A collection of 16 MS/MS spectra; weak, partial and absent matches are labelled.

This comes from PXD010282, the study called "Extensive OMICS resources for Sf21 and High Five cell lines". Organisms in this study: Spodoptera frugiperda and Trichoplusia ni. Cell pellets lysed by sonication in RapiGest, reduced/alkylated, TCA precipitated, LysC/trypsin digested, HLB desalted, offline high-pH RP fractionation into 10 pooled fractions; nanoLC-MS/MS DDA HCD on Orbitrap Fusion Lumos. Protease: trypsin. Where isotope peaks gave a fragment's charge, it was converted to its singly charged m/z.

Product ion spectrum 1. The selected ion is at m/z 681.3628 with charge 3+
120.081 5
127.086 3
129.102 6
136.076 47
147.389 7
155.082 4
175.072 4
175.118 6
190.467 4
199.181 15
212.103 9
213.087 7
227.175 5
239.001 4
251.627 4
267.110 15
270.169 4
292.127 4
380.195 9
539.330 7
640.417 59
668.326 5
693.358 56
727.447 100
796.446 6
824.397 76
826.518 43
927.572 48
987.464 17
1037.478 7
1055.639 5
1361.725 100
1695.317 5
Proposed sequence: HELLAEMYQTVSPALIAR [very high]
Marked peaks: imm. Y 136.076, y1 175.118, internal LL-CO 199.181, internal LL 227.175, b2 267.110, b3 380.195, y6 640.417, b6 693.358, y7 727.447, b7 824.397, y8 826.518, y9 927.572, b8 987.464, y10 1055.639

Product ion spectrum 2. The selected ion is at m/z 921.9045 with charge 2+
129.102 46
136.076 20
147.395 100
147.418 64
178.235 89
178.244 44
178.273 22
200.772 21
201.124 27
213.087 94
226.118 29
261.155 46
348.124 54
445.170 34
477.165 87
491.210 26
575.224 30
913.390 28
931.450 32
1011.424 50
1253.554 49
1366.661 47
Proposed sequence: [Acetyl]-STMDINKVEYEDDNK [high]
Marked peaks: y1-H2O 129.102, imm. Y 136.076, b2-H2O 213.087, y2 261.155, internal TMD 348.124, b4 477.165, y4 491.210, precursor-NH3 2+ 913.390, b8 931.450, y8 1011.424, y10 1253.554, y11 1366.661

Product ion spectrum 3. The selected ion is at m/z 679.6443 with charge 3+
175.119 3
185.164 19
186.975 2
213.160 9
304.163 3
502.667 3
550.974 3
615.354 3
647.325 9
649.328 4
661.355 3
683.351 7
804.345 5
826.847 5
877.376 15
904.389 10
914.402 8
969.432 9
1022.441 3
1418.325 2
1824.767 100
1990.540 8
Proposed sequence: VLATMTSREEDNQEEER [high]
Marked peaks: y1 175.119, a2 185.164, b2 213.160, y2 304.163, y6 804.345, y13 2+ 826.847, y14 2+ 877.376, y15-NH3 2+ 904.389, y16 2+ 969.432, y15 1824.767

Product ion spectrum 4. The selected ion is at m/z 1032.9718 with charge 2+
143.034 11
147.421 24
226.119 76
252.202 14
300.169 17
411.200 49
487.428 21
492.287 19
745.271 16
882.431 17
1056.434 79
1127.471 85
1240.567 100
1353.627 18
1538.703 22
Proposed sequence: WDPQGQLLASC[Carbamidomethyl]SDDMTLK [high]
Marked peaks: internal PQ 226.119, internal PQGQ 411.200, y4 492.287, y16 2+ 882.431, y9 1056.434, y10 1127.471, y11 1240.567, y12 1353.627, y14 1538.703

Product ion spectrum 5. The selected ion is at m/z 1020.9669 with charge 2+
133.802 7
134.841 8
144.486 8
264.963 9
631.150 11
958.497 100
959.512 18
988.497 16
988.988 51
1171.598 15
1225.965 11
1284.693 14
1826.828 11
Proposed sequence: TDDDM[Oxidation]YINVPNLMENLK [low]
Marked peaks: y8 958.497, y10 1171.598, y11 1284.693

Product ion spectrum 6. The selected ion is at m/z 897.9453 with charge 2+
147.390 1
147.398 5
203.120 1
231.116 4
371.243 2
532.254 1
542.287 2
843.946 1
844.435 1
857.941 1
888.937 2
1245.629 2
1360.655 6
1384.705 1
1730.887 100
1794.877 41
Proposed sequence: VMVTTGGTNLRDDIM[Oxidation]R [low]
Marked peaks: a2 203.120, b2 231.116, y3-CH4SO 371.243, y4-H2O 532.254, precursor-H2O 2+ 888.937, b12 1245.629, b13 1360.655, precursor 1794.877

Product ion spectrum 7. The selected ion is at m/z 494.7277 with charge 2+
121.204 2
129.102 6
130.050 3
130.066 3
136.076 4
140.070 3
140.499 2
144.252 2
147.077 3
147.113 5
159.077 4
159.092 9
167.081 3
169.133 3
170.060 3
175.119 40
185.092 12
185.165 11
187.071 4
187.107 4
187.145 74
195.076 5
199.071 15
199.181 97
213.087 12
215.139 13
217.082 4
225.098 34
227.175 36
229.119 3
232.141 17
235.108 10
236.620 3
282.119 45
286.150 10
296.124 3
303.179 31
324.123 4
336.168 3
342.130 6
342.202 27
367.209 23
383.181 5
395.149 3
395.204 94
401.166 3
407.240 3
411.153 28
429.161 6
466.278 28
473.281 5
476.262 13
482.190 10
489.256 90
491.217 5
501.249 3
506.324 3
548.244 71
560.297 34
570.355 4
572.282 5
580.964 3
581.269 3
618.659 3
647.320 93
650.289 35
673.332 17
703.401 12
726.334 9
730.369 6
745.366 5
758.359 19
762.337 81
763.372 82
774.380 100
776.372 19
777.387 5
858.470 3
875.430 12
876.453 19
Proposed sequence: [Gln->pyro-Glu]-QTESAWQR [very high]
Marked peaks: imm. W 159.092, y1 175.119, a2 185.092, b2-H2O 195.076, b2 213.087, y2-NH3 286.150, y2 303.179, b3-H2O 324.123, b3 342.130, a4 401.166, b4-H2O 411.153, b4 429.161, b5-H2O 482.190, y3 489.256, y4 560.297, y5 647.320, y6-H2O 758.359, y6 776.372

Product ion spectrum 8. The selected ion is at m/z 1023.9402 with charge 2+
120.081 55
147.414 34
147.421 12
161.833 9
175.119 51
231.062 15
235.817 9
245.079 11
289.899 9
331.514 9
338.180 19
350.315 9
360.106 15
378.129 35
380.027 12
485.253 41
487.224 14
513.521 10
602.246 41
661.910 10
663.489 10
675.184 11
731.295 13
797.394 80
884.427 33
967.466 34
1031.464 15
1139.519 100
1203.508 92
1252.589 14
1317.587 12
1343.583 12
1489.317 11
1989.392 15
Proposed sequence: [Gln->pyro-Glu]-QLFDDELGDM[Oxidation]SPSQFYR [very high]
Marked peaks: imm. F 120.081, y1 175.119, internal DD 231.062, internal DE 245.079, y2 338.180, internal DDE 360.106, internal FDD 378.129, y3 485.253, b4 487.224, b5 602.246, b6 731.295, y6 797.394, y7 884.427, y8-CH4SO 967.466, y8 1031.464, y10-CH4SO 1139.519, y10 1203.508, y11-CH4SO 1252.589

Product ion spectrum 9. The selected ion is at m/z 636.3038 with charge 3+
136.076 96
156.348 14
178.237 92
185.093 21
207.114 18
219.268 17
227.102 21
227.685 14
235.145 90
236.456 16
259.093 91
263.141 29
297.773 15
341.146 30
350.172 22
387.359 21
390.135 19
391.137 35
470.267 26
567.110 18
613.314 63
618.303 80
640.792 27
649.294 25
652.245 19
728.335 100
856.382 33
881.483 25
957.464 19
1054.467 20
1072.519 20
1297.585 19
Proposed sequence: YVSFLPENTQDGAFYR [high]
Marked peaks: imm. Y 136.076, internal PE 227.102, a2 235.145, b2 263.141, internal PEN 341.146, b3 350.172, y5 613.314, y11-NH3 2+ 640.792, y11 2+ 649.294, y6 728.335, y7 856.382, y9-NH3 1054.467, y11 1297.585

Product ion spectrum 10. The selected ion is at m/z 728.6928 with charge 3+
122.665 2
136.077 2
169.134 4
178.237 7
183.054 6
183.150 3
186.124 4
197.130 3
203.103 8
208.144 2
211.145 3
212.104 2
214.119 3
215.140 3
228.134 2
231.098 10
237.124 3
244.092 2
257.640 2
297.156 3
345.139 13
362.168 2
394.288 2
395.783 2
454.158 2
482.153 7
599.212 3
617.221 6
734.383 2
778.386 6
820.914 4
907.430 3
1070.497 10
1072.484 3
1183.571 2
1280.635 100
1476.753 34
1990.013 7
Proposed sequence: TENVTYPVPIYESEVC[Carbamidomethyl]RK [high]
Marked peaks: imm. Y 136.077, internal PV-CO 169.134, internal PI-CO 183.150, internal NV-CO 186.124, internal PV 197.130, a2 203.103, internal PI 211.145, internal NV 214.119, b2 231.098, internal EN 244.092, b3 345.139, internal TYP 362.168, y6 778.386, y7 907.430, y8 1070.497, y9 1183.571, y10 1280.635, y12 1476.753

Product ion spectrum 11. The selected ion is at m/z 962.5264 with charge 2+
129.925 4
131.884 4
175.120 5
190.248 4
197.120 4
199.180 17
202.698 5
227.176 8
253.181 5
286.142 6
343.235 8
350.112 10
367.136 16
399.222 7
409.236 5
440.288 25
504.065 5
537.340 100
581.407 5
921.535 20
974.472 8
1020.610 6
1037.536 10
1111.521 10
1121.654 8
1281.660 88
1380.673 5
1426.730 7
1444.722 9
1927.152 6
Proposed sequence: IIGDVSM[Oxidation]ATVSTPVPPPVK [high]
Marked peaks: a2 199.180, b2 227.176, internal IGD 286.142, y3 343.235, b4 399.222, y4 440.288, y5 537.340, y9 921.535, y10 1020.610, y11 1121.654

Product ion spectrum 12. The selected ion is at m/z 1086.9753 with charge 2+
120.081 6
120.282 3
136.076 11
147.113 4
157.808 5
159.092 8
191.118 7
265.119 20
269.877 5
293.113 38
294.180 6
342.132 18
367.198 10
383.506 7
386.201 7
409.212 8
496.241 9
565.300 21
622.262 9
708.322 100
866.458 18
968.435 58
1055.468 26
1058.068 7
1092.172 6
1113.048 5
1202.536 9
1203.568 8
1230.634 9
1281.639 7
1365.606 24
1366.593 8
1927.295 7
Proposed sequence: YEIDTWYFSPYPDEYGK [very high]
Marked peaks: imm. F 120.081, imm. Y 136.076, y1 147.113, imm. W 159.092, a2 265.119, b2 293.113, internal PDE 342.132, y3 367.198, y4 496.241, y6 708.322, y8 968.435, y9 1055.468, y10 1202.536, y11 1365.606

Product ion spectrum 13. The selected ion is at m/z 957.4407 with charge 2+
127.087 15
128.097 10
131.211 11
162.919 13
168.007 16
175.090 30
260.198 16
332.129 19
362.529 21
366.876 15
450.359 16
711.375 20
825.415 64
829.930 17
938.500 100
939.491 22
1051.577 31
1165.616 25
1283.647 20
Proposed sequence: AMEEC[Carbamidomethyl]QNIINSYNSIK [high]
Marked peaks: a2 175.090, y2 260.198, b3 332.129, y6 711.375, y7 825.415, y8 938.500, y9 1051.577, y10 1165.616

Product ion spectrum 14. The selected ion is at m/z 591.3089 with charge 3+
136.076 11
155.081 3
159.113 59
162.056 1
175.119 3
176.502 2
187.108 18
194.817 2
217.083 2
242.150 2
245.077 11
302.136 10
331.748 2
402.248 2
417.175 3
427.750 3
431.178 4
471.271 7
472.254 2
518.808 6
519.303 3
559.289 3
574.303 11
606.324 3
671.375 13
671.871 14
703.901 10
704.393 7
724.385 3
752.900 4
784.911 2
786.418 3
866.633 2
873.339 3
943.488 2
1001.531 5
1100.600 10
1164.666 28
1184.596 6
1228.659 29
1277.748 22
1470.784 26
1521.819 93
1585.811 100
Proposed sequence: SVDEIQVM[Oxidation]LGGRPAQR [very high]
Marked peaks: a2 159.113, y1 175.119, b2 187.108, internal DE-CO 217.083, internal IQ 242.150, internal DE 245.077, b3 302.136, y8 2+ 427.750, b4 431.178, y4 471.271, y11-NH3 2+ 606.324, y12 2+ 671.375, y12 2+ iso1 671.871, y7-NH3 724.385, y9 1001.531, y10 1100.600, y11-CH4SO 1164.666, y11 1228.659, y12-CH4SO 1277.748, y13 1470.784, y14-CH4SO 1521.819, y14 1585.811

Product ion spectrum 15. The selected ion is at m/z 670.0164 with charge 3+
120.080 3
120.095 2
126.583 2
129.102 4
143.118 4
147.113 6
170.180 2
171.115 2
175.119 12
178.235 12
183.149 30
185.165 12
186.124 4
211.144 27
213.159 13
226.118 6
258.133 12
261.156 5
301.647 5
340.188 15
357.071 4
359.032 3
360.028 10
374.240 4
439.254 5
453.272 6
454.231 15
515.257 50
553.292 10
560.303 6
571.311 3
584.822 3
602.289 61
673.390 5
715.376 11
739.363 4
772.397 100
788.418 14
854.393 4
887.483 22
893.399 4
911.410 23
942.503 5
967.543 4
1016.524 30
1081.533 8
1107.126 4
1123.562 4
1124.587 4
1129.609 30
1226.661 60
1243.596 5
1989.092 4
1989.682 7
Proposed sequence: LVPIAGDVGEDGLGLSPQDR [high]
Marked peaks: internal GL-CO 143.118, internal GL 171.115, y1 175.119, internal PI-CO 183.149, a2 185.165, internal PI 211.144, b2 213.159, internal PQ 226.118, y4 2+ 258.133, y5 2+ 301.647, internal PIAGD 454.231, y4 515.257, y5 602.289, y6 715.376, y7 772.397, y9 942.503, b12 1123.562, y12 1243.596

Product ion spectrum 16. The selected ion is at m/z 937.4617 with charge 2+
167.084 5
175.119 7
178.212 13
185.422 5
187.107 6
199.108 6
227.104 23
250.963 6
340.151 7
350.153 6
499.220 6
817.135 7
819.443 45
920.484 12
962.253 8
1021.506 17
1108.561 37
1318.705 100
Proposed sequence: DVDPEPLSTTPSPYLSR [high]
Marked peaks: y1 175.119, a2 187.107, internal TP 199.108, internal PE 227.104, y7 819.443, y8 920.484, y10 1108.561, y12 1318.705